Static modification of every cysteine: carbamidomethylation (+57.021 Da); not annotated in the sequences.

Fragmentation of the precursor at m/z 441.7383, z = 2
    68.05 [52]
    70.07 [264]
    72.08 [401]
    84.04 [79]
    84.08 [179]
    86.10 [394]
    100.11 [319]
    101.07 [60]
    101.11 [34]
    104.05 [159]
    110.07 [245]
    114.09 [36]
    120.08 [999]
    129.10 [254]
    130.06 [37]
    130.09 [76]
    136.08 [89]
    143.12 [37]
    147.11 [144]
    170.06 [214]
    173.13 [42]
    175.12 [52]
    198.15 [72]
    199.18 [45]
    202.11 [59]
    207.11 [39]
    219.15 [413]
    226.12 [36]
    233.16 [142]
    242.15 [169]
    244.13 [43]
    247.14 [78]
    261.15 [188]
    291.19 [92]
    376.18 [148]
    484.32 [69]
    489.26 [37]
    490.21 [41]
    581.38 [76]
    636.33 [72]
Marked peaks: {"147.11": "y1 +K", "261.15": "y2 +N", "376.18": "y3 +D", "489.26": "y4 +I", "636.33": "y5 +F", "247.14": "b2 +FV", "129.10": "y1-H2O", "130.09": "y1-NH3", "244.13": "y2-NH3", "219.15": "a2", "72.08": "V immonium", "84.08": "K-NH3 immonium", "86.10": "L/I immonium", "101.11": "K immonium", "120.08": "F immonium"}
Sequences that fit: {"FVFIDNK": "almost certain"}
Modifications: none; Chemical formula: C43H63N9O11; Calculated mass: 881.4647 Da; Precursor mass error: -3.0 ppm; Share of listed intensity explained: 58%; Cleavages seen: 5 of 6; Protein match: Fibronectin type-III domain-containing protein (NITMOv2_3374, A0A0K2GFN6); Location: 210-216; Taxon: Nitrospira moscoviensis; Observed mass: 881.462 Da

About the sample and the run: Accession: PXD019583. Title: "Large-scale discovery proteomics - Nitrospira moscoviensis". The sample analysed here came from Nitrospira moscoviensis. Conditions of this sample: run type: fraction series; strain: M-1; genome: NZ_CP011801.1; material: cells; medium: NOB mineral salts medium with nitrite; setting: membrane bioreactor, steady state; extract: soluble protein fraction, high pH reversed-phase fractionated; fraction: high pH fraction 6. Proteins were digested with trypsin. The measurements were made on Q Exactive.